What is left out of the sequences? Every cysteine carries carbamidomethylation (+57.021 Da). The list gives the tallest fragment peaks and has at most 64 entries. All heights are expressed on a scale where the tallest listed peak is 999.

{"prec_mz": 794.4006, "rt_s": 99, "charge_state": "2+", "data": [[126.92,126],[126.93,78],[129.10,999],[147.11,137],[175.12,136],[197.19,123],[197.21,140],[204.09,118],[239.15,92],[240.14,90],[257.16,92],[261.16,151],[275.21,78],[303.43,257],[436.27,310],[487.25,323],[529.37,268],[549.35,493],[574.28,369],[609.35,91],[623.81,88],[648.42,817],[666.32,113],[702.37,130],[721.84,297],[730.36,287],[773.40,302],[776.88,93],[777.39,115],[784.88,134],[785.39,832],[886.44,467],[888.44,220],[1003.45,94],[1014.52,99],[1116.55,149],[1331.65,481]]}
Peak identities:
m/z 129.10: y1-H2O
m/z 147.11: y1
m/z 239.15: b2-H2O
m/z 240.14: b2-NH3
m/z 257.16: b2
m/z 261.16: y3
m/z 487.25: y5
m/z 574.28: y6
m/z 666.32: y13++
m/z 702.37: y7
m/z 721.84: y14-NH3++
m/z 730.36: y14++
m/z 773.40: y8
m/z 785.39: parent-H2O++
m/z 886.44: b8
m/z 888.44: y9
m/z 1003.45: y10
m/z 1014.52: b9
m/z 1116.55: y11
m/z 1331.65: y13
Assignment: KQSQLDDAKSPEGGK
Match confidence: 0.99
PTMs: none; Chemical formula: C65H110N20O26; Calculated mass: 1586.7900 Da; Share of listed intensity explained: 62%; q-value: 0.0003; Order not fixed by the main ion series: S3-Q4, P11-E12

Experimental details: Proteins were proteolysed with trypsin. The spectra were recorded with HCD fragmentation.